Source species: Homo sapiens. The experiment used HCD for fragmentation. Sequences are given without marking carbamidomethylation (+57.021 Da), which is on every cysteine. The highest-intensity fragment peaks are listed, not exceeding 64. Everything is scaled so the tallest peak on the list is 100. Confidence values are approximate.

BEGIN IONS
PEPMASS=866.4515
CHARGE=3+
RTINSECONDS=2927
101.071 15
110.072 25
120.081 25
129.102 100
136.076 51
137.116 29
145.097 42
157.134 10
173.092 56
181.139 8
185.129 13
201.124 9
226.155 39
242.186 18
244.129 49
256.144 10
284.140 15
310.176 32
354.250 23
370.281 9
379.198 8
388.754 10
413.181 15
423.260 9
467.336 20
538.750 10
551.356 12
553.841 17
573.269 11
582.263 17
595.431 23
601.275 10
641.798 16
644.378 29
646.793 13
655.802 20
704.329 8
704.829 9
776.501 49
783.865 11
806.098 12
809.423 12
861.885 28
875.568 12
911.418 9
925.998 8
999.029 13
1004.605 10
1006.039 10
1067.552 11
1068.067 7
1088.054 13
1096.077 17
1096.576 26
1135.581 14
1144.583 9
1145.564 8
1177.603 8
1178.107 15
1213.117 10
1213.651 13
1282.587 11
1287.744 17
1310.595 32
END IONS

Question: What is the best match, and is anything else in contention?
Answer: TAAYGHFGRDSFPWEVPKKLKY [99%]

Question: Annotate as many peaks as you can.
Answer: 110.072 is immonium H; 120.081 is immonium F; 136.076 is immonium Y; 145.097 is a2; 173.092 is b2; 226.155 is int. PK; 242.186 is int. KL; 244.129 is b3; 256.144 is int. PW-CO; 284.140 is int. PW; 310.176 is y2; 354.250 is int. PKK; 370.281 is int. KKL; 388.754 is y6²⁺; 413.181 is int. PWE; 423.260 is y3; 467.336 is int. PKKL; 538.750 is b10²⁺; 551.356 is y4; 573.269 is b11-H2O²⁺; 582.263 is b11²⁺; 595.431 is int. PKKLK; 601.275 is b6; 644.378 is y10²⁺; 646.793 is b12-H2O²⁺; 655.802 is b12²⁺; 704.329 is b13²⁺; 704.829 is b13²⁺ M+1; 776.501 is y6; 861.885 is b15²⁺; 875.568 is y7; 911.418 is b16²⁺; 999.029 is y16²⁺; 1004.605 is y8; 1067.552 is y17²⁺; 1088.054 is b19²⁺; 1096.077 is y18²⁺; 1096.576 is y18²⁺ M+1; 1135.581 is b20-H2O²⁺; 1144.583 is b20²⁺; 1177.603 is y19²⁺; 1178.107 is y19²⁺ M+1; 1213.117 is y20²⁺; 1287.744 is y10; 1310.595 is b12

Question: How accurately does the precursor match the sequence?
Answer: The mass error is +3.8 ppm, as the calculated m/z is 866.4482.

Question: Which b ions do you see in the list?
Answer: b2, b3, b6, b10, b11, b12, b13, b15, b16, b19 and b20.

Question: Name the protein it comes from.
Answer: S-adenosylmethionine synthase isoform type-2 (MAT2A, P31153), residues 374 to 395.

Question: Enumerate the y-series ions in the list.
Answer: y2, y3, y4, y6, y7, y8, y10, y16, y17, y18, y19 and y20.